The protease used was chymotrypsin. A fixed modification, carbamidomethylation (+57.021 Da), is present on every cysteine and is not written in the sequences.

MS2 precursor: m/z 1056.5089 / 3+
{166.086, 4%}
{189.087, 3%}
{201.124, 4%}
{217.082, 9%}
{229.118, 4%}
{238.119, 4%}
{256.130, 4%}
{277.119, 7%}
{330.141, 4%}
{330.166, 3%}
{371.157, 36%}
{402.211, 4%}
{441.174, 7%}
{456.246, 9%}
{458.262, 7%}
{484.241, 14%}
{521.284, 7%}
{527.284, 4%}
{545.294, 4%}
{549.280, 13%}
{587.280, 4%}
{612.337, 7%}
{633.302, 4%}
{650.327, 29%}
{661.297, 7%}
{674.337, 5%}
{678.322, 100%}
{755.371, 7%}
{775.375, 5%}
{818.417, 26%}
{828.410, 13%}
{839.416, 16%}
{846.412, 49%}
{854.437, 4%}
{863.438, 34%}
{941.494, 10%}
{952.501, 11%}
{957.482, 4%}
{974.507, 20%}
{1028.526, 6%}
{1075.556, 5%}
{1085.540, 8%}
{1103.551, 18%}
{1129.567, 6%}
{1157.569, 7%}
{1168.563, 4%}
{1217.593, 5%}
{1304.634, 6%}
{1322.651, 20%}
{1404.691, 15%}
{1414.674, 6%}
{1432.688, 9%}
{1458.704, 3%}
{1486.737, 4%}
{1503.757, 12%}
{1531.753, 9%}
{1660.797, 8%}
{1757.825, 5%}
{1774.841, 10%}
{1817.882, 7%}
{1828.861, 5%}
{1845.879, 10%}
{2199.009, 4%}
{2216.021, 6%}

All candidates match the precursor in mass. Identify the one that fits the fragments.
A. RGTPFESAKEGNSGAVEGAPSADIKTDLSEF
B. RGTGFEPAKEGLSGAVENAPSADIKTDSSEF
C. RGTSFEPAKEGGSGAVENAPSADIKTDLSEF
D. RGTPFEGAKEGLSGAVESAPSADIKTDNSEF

Option: C; peptide: RGTSFEPAKEGGSGAVENAPSADIKTDLSEF. Counting the matched b and y ions gives 11 for A, 2 for B, 19 for C and 1 for D.

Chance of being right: 99%
Assigned peaks:
| m/z | ion |
|---|---|
| 678.322 | b(6) |
| 846.412 | b(8) |
| 371.157 | internal PSAD |
| 650.327 | a(6) |
| 818.417 | a(8) |
| 1322.651 | y(12) |
| 974.507 | b(9) |
| 1103.551 | b(10) |
| 839.416 | y(7) |
| 1404.691 | a(15) |
| 484.241 | internal PSADI |
| 828.410 | b(8)-H2O |
| 549.280 | b(5) |
| 1503.757 | a(16) |
| 952.501 | y(8) |
| 1845.879 | b(19) |
| 1774.841 | b(18) |
| 1432.688 | b(15) |
| 217.082 | internal TD |
| 1531.753 | b(16) |
| 1085.540 | b(10)-H2O |
| 1660.797 | b(17) |
| 458.262 | internal DIKT |
| 612.337 | internal PSADIK |
| 661.297 | b(6)-NH3 |
| 521.284 | a(5) |
| 277.119 | y(2)-H2O |
| 1817.882 | a(19) |
| 1304.634 | b(13) |
| 2216.021 | b(23) |
| 1414.674 | b(15)-H2O |
| 775.375 | b(7) |
| 1075.556 | a(10) |
| 1217.593 | b(12) |
| 1828.861 | b(19)-NH3 |
| 1757.825 | b(18)-NH3 |
| 402.211 | b(4) |
| 238.119 | internal APS-H2O |
| 166.086 | y(1) |
| 229.118 | internal VE |
| 2199.009 | b(23)-NH3 |
| 201.124 | internal LS |
| 256.130 | internal APS |
| 957.482 | b(9)-NH3 |
| 330.166 | internal TDL |
| 189.087 | internal TS |